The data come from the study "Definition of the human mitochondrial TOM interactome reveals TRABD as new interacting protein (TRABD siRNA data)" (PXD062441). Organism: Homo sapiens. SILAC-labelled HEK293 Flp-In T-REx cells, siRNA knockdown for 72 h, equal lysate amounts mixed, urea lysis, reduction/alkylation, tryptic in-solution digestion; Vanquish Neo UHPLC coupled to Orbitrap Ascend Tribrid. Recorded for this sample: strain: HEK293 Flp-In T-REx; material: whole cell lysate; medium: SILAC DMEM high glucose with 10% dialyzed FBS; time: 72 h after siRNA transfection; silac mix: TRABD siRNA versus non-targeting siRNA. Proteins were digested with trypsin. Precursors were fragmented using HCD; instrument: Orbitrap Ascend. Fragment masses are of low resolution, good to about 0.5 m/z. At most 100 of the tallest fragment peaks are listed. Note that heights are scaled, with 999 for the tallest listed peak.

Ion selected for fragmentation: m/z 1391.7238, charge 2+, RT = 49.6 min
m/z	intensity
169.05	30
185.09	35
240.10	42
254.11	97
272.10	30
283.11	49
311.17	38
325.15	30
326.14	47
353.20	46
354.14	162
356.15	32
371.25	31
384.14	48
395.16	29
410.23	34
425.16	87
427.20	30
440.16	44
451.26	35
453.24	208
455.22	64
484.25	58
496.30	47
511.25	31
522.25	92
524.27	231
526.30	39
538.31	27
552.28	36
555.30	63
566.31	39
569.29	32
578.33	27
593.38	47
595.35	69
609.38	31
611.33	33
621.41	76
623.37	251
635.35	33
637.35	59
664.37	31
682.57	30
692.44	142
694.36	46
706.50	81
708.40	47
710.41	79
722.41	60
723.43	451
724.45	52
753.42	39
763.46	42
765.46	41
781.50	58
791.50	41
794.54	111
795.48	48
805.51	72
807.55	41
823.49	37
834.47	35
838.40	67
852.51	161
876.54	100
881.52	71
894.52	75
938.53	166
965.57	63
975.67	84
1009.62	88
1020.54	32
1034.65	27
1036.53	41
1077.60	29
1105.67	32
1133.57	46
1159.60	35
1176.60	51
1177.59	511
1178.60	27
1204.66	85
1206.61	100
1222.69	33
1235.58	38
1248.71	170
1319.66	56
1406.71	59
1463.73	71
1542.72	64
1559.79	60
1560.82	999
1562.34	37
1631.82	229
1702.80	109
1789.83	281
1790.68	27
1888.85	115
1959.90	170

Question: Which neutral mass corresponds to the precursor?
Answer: Applying (m/z − 1.00728) × 2 yields 2781.433 Da.

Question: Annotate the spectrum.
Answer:
ion	m/z
b(2)	185.09
b(3)-H2O	254.11
b(3)	272.10
b(4)-H2O	353.20
b(4)	371.25
y(3)-H2O	395.16
a(5)	440.16
y(4)	484.25
a(6)	511.25
b(6)-NH3	522.25
y(5)-NH3	538.31
y(5)	555.30
b(7)-H2O	578.33
y(6)-NH3	609.38
b(8)-H2O	635.35
b(9)-H2O or y(7)-NH3	706.50
y(7)	723.43
y(8)	794.54
b(10)-H2O	805.51
b(10)	823.49
b(11)-H2O	876.54
y(9)	881.52
b(11)	894.52
y(10)	938.53
a(12)	965.57
b(12)-H2O	975.67
y(11)	1009.62
b(14)-H2O	1133.57
y(13)-H2O	1159.60
y(13)	1177.59
y(13) iso1	1178.60
b(15)-H2O	1204.66
y(29) 2+	1206.61
b(15)	1222.69
y(14)	1248.71
y(16)	1406.71
y(18)-H2O	1542.72
y(18)	1560.82
y(19)	1631.82
y(20) or b(21)	1702.80
y(21)	1789.83
y(21) iso1	1790.68
y(22)	1888.85
y(23)	1959.90

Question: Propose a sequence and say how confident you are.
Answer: LASVPAGGAVAVSAAPGSAAPAAGSAPAAAEEK[Label:13C(6)15N(2)], 0.99

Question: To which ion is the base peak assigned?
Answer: The annotation at m/z 1560.82 is y(18), which stands for the last 18 residues (PGSAAPAAGSAPAAAEEK), charge 1+.